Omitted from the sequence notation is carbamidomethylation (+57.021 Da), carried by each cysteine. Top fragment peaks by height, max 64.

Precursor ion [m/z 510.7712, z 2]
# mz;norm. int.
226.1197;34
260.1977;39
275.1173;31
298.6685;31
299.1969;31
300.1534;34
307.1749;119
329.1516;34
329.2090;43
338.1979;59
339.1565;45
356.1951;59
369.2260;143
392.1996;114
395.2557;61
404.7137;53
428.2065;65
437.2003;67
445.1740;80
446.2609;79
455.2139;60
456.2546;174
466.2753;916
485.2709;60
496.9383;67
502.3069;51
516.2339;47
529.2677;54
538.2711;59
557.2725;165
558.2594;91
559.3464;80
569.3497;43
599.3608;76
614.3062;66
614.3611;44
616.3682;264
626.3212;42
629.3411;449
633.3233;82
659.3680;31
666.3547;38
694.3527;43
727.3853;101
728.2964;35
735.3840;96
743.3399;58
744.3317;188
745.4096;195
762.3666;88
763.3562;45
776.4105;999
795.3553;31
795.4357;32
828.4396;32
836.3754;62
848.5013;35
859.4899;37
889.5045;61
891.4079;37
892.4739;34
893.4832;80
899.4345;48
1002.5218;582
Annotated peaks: 369.2260 [y3+]; 466.2753 [y4+]; 629.3411 [y5+]; 776.4105 [y6+]; 889.5045 [y7+]; 392.1996 [b3+]
Hits:
  MIFYPPPR 99%
Modified residues: none; Formula: C50H73N11O10S; Precursor error: +1.6 ppm; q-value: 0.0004; Protein match: L-amino-acid oxidase (IL4I1, Q96RQ9); Protein positions: 382-389; Species: Homo sapiens; Precursor neutral mass: 1019.528 Da; Stretches of unproven order: P6-R8

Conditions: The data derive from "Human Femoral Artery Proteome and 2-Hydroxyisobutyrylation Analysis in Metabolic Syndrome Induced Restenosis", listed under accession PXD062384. Taxon: Homo sapiens. Proteolysis: trypsin. Instrument used: timsTOF Pro. Fragments with a clear isotope pattern were recalculated as singly charged ions.